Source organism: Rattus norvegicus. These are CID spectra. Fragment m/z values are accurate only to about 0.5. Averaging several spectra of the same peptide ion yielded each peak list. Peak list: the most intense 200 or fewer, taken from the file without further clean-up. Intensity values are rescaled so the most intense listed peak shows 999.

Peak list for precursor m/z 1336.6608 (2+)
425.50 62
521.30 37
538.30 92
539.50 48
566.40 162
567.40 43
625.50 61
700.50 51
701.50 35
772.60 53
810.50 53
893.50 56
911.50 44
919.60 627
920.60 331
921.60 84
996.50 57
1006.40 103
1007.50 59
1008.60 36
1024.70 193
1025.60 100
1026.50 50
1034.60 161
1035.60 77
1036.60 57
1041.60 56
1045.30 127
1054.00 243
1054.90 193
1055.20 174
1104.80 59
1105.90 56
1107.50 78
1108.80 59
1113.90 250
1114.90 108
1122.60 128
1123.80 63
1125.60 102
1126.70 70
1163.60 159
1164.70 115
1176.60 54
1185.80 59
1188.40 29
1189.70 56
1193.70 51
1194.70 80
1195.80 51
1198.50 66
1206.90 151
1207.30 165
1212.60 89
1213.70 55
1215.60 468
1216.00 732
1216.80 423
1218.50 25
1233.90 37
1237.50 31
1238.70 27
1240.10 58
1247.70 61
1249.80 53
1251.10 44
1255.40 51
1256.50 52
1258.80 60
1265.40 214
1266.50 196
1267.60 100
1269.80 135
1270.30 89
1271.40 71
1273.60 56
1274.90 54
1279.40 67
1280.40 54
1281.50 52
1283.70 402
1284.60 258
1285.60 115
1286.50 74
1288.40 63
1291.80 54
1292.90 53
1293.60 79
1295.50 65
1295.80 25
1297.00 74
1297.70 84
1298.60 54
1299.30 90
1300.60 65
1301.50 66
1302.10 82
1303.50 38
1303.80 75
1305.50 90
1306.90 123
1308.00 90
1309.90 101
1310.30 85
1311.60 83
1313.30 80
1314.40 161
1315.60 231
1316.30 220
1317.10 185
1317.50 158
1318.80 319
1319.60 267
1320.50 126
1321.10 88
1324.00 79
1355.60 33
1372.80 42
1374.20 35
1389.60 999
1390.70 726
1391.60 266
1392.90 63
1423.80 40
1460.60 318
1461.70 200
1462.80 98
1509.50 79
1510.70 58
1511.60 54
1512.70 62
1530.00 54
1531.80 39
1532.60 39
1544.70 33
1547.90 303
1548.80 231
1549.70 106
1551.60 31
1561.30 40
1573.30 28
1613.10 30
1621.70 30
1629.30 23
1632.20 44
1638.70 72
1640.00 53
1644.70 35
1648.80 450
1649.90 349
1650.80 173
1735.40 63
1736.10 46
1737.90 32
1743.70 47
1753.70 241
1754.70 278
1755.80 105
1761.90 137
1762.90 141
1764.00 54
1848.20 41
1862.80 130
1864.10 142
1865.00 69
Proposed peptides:
  LEWHPFTLTSAPEEDFFSIHIR (confidence 99%)
Mods: none
Monoisotopic mass: 2671.3071 Da
Matched intensity: 47%
Cleavages seen: 15 of 21
Residues the ladder does not order: L1-E2, P5-F6, P12-E13, I19-R22
Labelled peaks: y4-NH3 at 521.30 | y4 at 538.30 | b4 at 566.40 | b4 isotope at 567.40 | y5 at 625.50 | y6 at 772.60 | b6 at 810.50 | b7-H2O at 893.50 | b7 at 911.50 | y7 at 919.60 | y7 isotope at 920.60 | b8-H2O at 1006.40 | b8-H2O isotope at 1007.50 | b8 or b17 2+ at 1024.70 | y8 at 1034.60 | y8 isotope at 1035.60 | y18 2+ at 1054.00 | b9-H2O at 1107.50 | y19 2+ at 1122.60 | b9 at 1125.60 | b9 isotope at 1126.70 | y9 at 1163.60 | y9 isotope at 1164.70 | b10-H2O at 1194.70 | b10-H2O isotope at 1195.80 | b10 at 1212.60 | b10 isotope at 1213.70 | y20 2+ at 1216.00 | b11 at 1283.70 | b11 isotope at 1284.60 | y11 at 1389.60 | y11 isotope at 1390.70 | y12 at 1460.60 | y12 isotope at 1461.70 | y13 at 1547.90 | y13 isotope at 1548.80 | b14 at 1638.70 | y14 at 1648.80 | y14 isotope at 1649.90 | b15 at 1753.70 | b15 isotope at 1754.70 | y15 at 1761.90 | y15 isotope at 1762.90 | y16 at 1862.80